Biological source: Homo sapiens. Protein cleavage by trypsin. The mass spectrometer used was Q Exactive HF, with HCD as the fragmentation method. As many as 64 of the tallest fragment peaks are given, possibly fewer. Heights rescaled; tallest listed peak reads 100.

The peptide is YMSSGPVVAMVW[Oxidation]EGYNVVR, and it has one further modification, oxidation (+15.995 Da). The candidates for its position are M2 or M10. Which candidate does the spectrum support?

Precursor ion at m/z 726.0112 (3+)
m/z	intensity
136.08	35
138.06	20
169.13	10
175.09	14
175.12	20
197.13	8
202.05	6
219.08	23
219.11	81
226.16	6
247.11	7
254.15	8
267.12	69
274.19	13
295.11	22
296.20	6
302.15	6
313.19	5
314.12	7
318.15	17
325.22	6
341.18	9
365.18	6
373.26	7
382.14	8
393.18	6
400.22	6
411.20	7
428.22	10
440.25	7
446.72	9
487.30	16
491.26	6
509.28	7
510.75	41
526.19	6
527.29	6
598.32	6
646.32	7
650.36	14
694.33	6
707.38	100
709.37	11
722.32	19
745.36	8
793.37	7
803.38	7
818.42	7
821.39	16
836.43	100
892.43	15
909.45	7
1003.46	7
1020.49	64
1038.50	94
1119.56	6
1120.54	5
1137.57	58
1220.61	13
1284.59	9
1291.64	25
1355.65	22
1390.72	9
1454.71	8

There is a fit between b2 at 295.11, b7 at 722.32 and y11 at 1355.65 and M10, and none between b2 at 295.11, b7 at 722.32 and y11 at 1355.65 and M2. M10 carries the modification: YMSSGPVVAM[Oxidation]VW[Oxidation]EGYNVVR.

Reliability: fairly high, 90%
Fragment assignments:
136.08 → imm. Y
169.13 → PV-CO internal
175.12 → y1
197.13 → PV internal
219.08 → MS internal
247.11 → M[Oxidation]V internal
254.15 → GPV internal
267.12 → a2
274.19 → y2
295.11 → b2
296.20 → PVV internal
302.15 → VW[Oxidation] internal
313.19 → NVV internal
318.15 → VAM[Oxidation] internal
341.18 → SGPV internal
373.26 → y3
382.14 → b3
487.30 → y4
510.75 → y8-H2O^2
526.19 → b5
650.36 → y5
707.38 → y6
722.32 → b7
803.38 → b8-H2O
818.42 → y7-H2O
821.39 → b8
836.43 → y7
892.43 → b9
1020.49 → y8-H2O
1038.50 → y8
1119.56 → y9-H2O
1120.54 → y9-NH3
1137.57 → y9
1220.61 → y10-CH4SO
1291.64 → y11-CH4SO
1355.65 → y11
1390.72 → y12-CH4SO
1454.71 → y12